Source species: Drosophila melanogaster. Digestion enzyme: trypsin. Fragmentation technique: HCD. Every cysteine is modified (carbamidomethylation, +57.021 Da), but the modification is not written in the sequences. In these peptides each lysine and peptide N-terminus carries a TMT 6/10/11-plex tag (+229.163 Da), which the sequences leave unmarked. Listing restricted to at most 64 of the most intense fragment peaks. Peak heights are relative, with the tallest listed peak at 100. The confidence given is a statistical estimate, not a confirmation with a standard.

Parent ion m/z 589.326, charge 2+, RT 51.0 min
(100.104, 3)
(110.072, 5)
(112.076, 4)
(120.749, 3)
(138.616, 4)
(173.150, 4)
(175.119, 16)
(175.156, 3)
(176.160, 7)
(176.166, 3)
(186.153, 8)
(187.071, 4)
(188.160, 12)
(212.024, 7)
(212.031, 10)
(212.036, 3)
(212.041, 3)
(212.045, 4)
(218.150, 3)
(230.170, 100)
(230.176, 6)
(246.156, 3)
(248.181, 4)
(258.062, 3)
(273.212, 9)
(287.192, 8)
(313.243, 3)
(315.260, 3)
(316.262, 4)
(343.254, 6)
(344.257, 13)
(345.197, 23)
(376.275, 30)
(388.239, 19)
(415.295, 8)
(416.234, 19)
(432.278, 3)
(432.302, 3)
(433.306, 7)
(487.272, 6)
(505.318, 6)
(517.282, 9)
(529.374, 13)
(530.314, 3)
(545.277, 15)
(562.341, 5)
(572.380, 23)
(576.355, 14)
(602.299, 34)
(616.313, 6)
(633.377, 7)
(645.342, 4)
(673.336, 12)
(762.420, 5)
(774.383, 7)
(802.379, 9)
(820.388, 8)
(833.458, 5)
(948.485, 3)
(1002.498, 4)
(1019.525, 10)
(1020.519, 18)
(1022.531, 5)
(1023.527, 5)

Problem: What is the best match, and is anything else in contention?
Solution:
1. DAEAGEK [98%]

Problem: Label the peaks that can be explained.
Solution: 230.170: tag ion | 345.197: b1 | 376.275: y1 | 388.239: a2 | 416.234: b2 | 505.318: y2 | 517.282: a3 | 545.277: b3 | 562.341: y3 | 616.313: b4 | 633.377: y4 | 645.342: a5 | 673.336: b5 | 762.420: y5 | 774.383: a6 | 802.379: b6 | 833.458: y6

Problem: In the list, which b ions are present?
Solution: b1, b2, b3, b4, b5 and b6.

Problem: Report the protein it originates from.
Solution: Translation initiation factor eIF2B subunit delta (eIF2Bdelta, Q9W1Q8), residues 147 to 153 (shared; other genes: 1).

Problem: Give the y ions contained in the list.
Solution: y1, y2, y3, y4, y5 and y6.

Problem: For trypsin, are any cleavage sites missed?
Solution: Zero missed sites.